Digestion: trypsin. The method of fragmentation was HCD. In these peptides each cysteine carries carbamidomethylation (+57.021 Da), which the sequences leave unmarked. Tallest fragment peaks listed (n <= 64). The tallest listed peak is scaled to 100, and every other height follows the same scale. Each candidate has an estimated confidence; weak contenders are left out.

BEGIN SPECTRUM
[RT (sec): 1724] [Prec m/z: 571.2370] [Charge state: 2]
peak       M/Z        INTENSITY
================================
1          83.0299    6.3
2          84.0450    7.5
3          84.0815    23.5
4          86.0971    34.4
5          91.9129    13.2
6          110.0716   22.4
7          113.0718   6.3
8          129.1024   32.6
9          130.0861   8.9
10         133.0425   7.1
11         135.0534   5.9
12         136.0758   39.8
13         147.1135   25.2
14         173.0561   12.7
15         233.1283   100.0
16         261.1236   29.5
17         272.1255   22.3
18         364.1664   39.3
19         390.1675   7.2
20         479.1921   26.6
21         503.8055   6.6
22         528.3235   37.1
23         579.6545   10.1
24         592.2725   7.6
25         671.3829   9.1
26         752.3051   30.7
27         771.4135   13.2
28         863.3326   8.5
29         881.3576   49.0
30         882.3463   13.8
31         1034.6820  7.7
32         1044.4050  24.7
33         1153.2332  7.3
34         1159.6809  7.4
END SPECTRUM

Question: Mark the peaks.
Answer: 147.1135 = y1 +K; 364.1664 = y3 +CG; 479.1921 = y4 +D; 592.2725 = y5 +I; 752.3051 = y6 +C; 881.3576 = y7 +E; 1044.4050 = y8 +Y; 261.1236 = b2 +PY; 390.1675 = b3 +E; 129.1024 = y1-H2O; 130.0861 = y1-NH3; 863.3326 = y7-H2O; 233.1283 = a2; 84.0450 = immonium E-H2O; 84.0815 = immonium K-NH3; 86.0971 = immonium L/I; 133.0425 = immonium C(cam); 136.0758 = immonium Y

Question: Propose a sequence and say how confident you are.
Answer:
  PYECIDCGK (prob. 85%)
  PYECLDCGK (prob. 10%)

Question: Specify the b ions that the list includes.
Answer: b2 and b3.

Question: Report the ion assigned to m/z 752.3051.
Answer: m/z 752.3051 is identified as y6, representing the last 6 residues (CIDCGK), charge 1+.

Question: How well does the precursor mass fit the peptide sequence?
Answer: The calculated m/z equals 571.2363; accordingly, the error equals +1.3 ppm.

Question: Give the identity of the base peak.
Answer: Ion a2 is the peak at m/z 233.1283: the first 2 residues (PY), charge 1+, minus CO.